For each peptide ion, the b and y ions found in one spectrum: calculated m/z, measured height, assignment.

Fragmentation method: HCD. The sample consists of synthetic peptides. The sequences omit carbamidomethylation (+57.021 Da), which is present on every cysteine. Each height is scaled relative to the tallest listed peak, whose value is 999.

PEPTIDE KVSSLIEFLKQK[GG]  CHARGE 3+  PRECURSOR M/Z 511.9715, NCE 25
228.171	30	b2
259.158	10	y3^2
261.156	170	y1
314.705	90	b6^2
315.203	40	b3
315.700	90	y4^2
379.226	160	b7^2
389.235	290	y5^2
402.235	40	b4
452.761	80	b8^2
453.756	100	y6^2
509.303	40	b9^2
510.298	50	y7^2
515.319	999	b5
517.309	749	y3
628.403	699	b6
630.393	589	y4
637.379	130	b11^2
653.872	80	y10^2
703.406	70	y11^2
757.445	689	b7
777.462	619	y5
904.514	290	b8
906.504	380	y6
1017.598	70	b9
1019.588	30	y7
1145.693	20	b10

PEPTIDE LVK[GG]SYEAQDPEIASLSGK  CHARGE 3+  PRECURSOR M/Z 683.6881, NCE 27
204.134	40	y2
213.160	130	b2
291.166	120	y3
404.250	50	y4
417.721	30	b6^2
451.253	659	y9^2
453.240	40	b7^2
455.298	120	b3
491.282	150	y5
508.767	50	y10^2
517.269	40	b8^2
562.320	280	y6
574.783	60	b9^2
675.404	280	y7
705.393	40	b5
804.446	150	y8
834.436	150	b6
901.499	999	y9
905.473	130	b7
918.952	140	y16^2
1016.526	350	y10
1033.531	60	b8
1144.584	70	y11
1148.558	210	b9

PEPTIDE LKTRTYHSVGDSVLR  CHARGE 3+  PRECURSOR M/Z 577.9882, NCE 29
175.119	70	y1
242.186	30	b2
382.227	10	b6^2
450.756	470	b7^2
474.303	140	y4
485.259	230	y9^2
494.272	360	b8^2
543.806	180	b9^2
572.317	999	b10^2
589.330	70	y5
617.315	10	y11^2
629.831	90	b11^2
646.352	490	y6
673.347	20	b12^2
695.365	20	y12^2
722.881	20	b13^2
745.420	210	y7
745.889	270	y13^2
763.446	50	b6
779.423	20	b14^2
809.937	70	y14^2
832.452	280	y8
900.505	50	b7
969.511	10	y9

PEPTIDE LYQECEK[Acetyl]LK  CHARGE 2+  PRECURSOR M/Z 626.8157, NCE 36
147.113	500	y1
260.197	460	y2
277.155	440	b2
360.191	160	y5^2
405.213	120	b3
430.302	999	y3
488.742	30	y7^2
534.256	30	b4
559.345	470	y4
570.274	20	y8^2
719.376	849	y5
848.418	989	y6
976.477	599	y7
993.435	20	b7
1139.540	200	y8

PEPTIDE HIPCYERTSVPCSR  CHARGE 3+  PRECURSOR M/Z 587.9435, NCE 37
175.119	70	y1
251.150	220	b2
262.151	20	y2
481.745	40	y8^2
519.234	110	y4
546.267	10	y9^2
618.303	20	y5
627.798	30	y10^2
705.335	30	y6
707.814	40	y11^2
756.340	999	y12^2
806.383	50	y7
812.882	80	y13^2

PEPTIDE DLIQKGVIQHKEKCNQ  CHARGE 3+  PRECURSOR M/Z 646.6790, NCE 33
147.076	420	y1
229.118	999	b2
261.119	150	y2
342.202	240	b3
403.695	30	y6^2
421.150	110	y3
470.261	40	b4
472.224	140	y7^2
536.254	30	y8^2
549.245	100	y4
566.827	10	b10^2
592.796	60	y9^2
630.875	50	b11^2
642.330	20	y10^2
655.377	50	b6
670.841	280	y11^2
678.288	130	y5
695.396	20	b12^2
734.888	320	y12^2
754.446	70	b7
798.917	130	y13^2
806.383	140	y6
839.459	20	b14^2
855.459	110	y14^2
867.530	30	b8
896.480	40	b15^2
943.441	100	y7
995.588	20	b9
1071.500	20	y8
1184.584	10	y9

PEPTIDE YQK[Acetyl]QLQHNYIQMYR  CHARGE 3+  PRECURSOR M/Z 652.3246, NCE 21
175.119	10	y1
292.129	210	b2
462.235	80	b3
469.223	20	y3
484.751	30	b7^2
541.773	30	b8^2
562.769	100	y8^2
590.293	30	b4
597.281	100	y4
623.304	130	b9^2
626.798	60	y9^2
679.846	20	b10^2
683.340	70	y10^2
710.365	80	y5
747.370	170	y11^2
832.422	999	y12^2
873.429	20	y6
896.452	90	y13^2
987.472	40	y7

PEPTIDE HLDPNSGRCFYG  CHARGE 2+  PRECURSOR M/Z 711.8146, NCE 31
239.103	20	y2
251.150	390	b2
366.177	260	b3
529.230	20	y9^2
592.767	30	b10^2
674.299	20	b11^2
846.356	20	y7
960.399	30	y8
1057.452	999	y9
1172.479	420	y10
1285.563	130	y11

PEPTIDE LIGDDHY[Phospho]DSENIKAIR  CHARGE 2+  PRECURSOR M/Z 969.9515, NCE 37
175.119	789	y1
227.175	130	b2
288.203	280	y2
359.240	579	y3
487.335	509	y4
600.419	210	y5
644.800	100	y10^2
651.310	230	b6
713.330	699	y11^2
714.462	320	y6
770.843	350	y12^2
828.357	120	y13^2
843.505	230	y7
856.867	659	y14^2
894.339	120	b7
930.537	999	y8
1009.366	110	b8
1045.564	969	y9
1288.593	579	y10
1339.484	150	b11
1425.652	180	y11

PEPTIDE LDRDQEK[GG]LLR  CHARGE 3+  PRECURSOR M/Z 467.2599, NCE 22
175.119	220	y1
229.118	90	b2
288.203	290	y2
322.216	120	y4^2
379.177	80	b6^2
401.287	539	y3
450.767	120	y6^2
500.246	839	b4
556.788	180	b8^2
586.331	240	y8^2
613.330	100	b9^2
628.305	130	b5
643.425	180	y4
643.844	999	y9^2
757.348	190	b6

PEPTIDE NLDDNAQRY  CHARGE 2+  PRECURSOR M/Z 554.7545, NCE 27
182.081	20	y1
228.134	220	b2
338.182	70	y2
343.161	30	b3
458.188	20	b4
466.241	90	y3
497.733	30	y8^2
537.278	90	y4
643.268	10	b6
651.321	130	y5
766.348	240	y6
881.375	999	y7
994.459	30	y8